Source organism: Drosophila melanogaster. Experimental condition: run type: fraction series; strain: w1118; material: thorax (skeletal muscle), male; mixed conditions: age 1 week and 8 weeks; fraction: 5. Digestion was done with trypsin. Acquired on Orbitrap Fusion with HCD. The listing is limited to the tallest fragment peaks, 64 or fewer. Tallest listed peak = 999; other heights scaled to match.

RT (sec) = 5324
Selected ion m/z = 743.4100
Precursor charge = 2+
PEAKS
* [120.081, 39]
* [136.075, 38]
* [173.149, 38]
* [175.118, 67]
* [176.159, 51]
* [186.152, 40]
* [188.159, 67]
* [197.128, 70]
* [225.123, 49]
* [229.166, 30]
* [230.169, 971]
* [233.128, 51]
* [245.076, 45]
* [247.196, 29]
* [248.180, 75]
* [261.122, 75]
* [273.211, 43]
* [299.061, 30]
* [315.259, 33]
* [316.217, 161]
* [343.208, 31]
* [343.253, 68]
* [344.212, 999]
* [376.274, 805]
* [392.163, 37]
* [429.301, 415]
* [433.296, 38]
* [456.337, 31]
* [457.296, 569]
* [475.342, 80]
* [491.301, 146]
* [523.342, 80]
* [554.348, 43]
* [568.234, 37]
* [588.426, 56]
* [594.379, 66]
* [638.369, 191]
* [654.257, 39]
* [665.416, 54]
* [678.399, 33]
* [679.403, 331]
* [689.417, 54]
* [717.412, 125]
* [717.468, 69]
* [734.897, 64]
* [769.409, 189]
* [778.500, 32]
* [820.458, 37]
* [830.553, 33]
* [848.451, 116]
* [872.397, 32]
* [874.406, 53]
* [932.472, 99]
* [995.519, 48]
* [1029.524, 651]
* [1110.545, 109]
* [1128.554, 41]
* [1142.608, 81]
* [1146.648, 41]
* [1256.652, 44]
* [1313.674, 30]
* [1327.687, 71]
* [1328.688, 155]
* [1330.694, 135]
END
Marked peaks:
y1	376.27
y2	491.30
y3	638.37
y4	769.41
y5	932.47
y6	1029.52
y7	1142.61
b1	344.21
b2	457.30
b3	554.35
b4	717.41
b5	848.45
b6	995.52
b7	1110.55
a1	316.22
a2	429.30
a4	689.42
a5	820.46
p-NH3^2	734.90
internal PY-CO	233.13
internal PY	261.12
internal PYM	392.16
internal PYMFD	654.26
imm. F	120.08
imm. Y	136.08
whole tag	230.17
Leading candidate: (tmt)-NLPYMFDK(tmt) (99%)
Modified residues: a TMT 6/10/11-plex tag on the N-terminus and a TMT 6/10/11-plex tag on K8 | Formula: C64[13C]8H110N12[15N]2O17S | Calculated monoisotopic mass: 1484.8103 Da | Precursor error: -3.3 ppm | Cleavages seen: 7 of 7 | Neutral mass: 1484.805 Da